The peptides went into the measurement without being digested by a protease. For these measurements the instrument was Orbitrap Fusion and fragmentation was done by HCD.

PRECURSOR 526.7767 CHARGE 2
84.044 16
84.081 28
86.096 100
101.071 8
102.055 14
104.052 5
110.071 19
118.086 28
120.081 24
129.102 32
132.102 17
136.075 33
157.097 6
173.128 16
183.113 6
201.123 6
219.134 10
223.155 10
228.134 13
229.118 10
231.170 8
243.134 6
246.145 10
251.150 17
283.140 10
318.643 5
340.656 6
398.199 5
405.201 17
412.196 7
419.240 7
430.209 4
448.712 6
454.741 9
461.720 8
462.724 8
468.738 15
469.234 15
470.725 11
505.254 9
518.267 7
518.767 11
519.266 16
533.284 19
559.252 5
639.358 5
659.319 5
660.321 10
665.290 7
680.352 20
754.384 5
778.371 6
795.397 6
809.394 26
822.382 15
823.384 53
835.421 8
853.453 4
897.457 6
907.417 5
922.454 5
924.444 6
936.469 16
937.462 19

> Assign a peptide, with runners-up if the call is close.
{"GVMKENYLV": "95%"}

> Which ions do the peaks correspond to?
imm(E-H2O)	84.04
imm(K-NH3)	84.08
imm(L/I)	86.10
imm(E)	102.06
imm(M)	104.05
y1	118.09
a2	129.10
imm(Y)	136.08
b2	157.10
y2	231.17
precursor-NH3++	518.27
b6	659.32
b7	822.38
Probably co-isolated: HLPANFEQV (2+), giving y2 246.15, b2 251.15, b4 419.24, b5 533.28, b6 680.35, b7 809.39